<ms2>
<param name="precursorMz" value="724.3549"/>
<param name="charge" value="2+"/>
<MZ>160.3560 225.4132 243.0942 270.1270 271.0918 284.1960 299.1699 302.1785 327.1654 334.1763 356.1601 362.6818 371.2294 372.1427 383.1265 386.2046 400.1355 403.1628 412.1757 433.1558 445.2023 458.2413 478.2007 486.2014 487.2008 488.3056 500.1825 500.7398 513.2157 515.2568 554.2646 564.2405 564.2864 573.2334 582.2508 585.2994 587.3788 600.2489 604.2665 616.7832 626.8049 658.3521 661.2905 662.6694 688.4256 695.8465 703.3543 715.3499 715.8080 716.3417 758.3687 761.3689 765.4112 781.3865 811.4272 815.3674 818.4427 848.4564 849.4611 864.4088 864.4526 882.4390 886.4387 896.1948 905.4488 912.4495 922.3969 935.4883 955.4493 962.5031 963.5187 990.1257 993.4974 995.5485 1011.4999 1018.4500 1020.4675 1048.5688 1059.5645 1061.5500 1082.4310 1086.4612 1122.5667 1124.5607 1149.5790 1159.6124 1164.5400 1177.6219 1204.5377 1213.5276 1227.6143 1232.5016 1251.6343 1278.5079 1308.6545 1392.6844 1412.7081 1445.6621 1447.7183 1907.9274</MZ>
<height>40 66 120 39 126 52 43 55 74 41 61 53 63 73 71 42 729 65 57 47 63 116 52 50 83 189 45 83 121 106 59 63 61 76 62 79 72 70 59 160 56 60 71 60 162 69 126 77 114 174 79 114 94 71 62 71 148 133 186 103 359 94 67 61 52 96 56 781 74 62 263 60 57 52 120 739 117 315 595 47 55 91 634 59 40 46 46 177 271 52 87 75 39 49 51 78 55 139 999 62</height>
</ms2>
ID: [Delta:H(2)C(2)]-DEELSC[Carbamidomethyl]TVVELK
Match confidence: 85%
PTMs: an acetaldehyde adduct on the N-terminus and carbamidomethylation on C6
Error: +2.8 ppm
Cleavages seen: 7 of 11
From protein: Alpha-1-antichymotrypsin (SERPINA3, P01011)
Order taken from the database: D1-E2, V9-K12
Peak assignments:
ion	m/z
y4	488.3056
y5	587.3788
y6	688.4256
y7	848.4564
y8	935.4883
y9	1048.5688
y10	1177.6219
b2	271.0918
b3	400.1355
b4	513.2157
b5	600.2489
y3-H2O	371.2294
y10-H2O	1159.6124
b5-H2O	582.2508
a2	243.0942
a3	372.1427
parent-H2O++	715.3499

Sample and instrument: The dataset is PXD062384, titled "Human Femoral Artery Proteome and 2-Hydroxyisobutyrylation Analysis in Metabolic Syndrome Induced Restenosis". Origin (species): Homo sapiens. The protease here was trypsin. The instrument was timsTOF Pro. Fragments with a clear isotope pattern were recalculated as singly charged ions.